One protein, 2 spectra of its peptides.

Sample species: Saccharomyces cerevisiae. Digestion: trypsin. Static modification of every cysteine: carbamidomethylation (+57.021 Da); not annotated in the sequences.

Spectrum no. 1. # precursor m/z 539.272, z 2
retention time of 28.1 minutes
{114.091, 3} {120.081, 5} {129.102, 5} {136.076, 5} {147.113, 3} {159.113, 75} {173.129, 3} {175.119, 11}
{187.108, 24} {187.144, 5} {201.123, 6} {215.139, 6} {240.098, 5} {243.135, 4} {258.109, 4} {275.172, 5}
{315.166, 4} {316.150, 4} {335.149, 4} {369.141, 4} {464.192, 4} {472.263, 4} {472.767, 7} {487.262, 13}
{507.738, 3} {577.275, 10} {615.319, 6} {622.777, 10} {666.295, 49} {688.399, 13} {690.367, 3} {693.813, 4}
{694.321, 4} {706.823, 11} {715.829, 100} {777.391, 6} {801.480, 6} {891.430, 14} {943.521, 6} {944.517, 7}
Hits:
1) SVNSLIECR, probability 99%
Peak identities: a2 at 159.113, y1 at 175.119, b2 at 187.108, int(NSL) at 315.166, y2 at 335.149, y3 at 464.192, y4 at 577.275, y6 at 777.391, y7 at 891.430

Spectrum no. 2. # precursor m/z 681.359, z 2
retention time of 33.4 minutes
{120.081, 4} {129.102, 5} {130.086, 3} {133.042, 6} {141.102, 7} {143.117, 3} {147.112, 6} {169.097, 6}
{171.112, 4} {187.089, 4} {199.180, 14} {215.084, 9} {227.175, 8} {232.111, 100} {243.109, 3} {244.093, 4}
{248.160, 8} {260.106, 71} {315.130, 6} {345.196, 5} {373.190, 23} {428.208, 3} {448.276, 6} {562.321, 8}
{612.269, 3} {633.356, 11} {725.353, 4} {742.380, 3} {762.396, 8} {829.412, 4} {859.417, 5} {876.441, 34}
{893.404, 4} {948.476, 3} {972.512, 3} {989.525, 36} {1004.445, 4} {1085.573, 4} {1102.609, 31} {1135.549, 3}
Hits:
1) CVIINEANSLTK, probability 99%
Peak identities: y1-H2O at 129.102, y1-NH3 at 130.086, a1 at 133.042, y1 at 147.112, int(II-CO) at 199.180, int(II) at 227.175, a2 at 232.111, int(NE) at 244.093, y2 at 248.160, b2 at 260.106, int(NEA) at 315.130, a3 at 345.196, b3 at 373.190, y4 at 448.276, y5 at 562.321, y6 at 633.356, y7 at 762.396, y8-NH3 at 859.417, y8 at 876.441, y9 at 989.525, y10-NH3 at 1085.573, y10 at 1102.609

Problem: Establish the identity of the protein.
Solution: Replication factor C subunit 5 (RFC5, P38251).

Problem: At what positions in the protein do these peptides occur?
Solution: CVIINEANSLTK (137-148), SVNSLIECR (275-283).

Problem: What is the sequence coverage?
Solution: 21/354 residues (6%).